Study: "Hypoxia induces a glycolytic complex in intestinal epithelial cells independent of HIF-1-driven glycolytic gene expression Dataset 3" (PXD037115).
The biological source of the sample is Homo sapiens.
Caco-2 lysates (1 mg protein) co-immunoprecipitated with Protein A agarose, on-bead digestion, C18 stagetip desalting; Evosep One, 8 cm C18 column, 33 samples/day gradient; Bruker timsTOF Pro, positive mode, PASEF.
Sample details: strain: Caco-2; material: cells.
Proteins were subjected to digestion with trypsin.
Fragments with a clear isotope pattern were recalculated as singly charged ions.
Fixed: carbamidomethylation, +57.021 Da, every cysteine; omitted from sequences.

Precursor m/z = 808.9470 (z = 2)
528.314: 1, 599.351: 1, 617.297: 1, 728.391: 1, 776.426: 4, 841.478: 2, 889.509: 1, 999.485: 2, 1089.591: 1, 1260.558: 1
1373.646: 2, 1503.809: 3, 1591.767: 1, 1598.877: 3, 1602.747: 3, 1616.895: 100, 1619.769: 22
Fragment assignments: 776.426 y7+, 889.509 y8+, 1089.591 y10+, 1503.809 y14+, 528.314 b5+, 599.351 b6+, 728.391 b7+, 841.478 b8+, 1616.895 prec+
Peptide call: LKASQAEISSLQSVR, good
Chemical formula: C68H121N21O24
Precursor mass error: -6.1 ppm
Explained intensity: 76%
Neutral mass: 1615.879 Da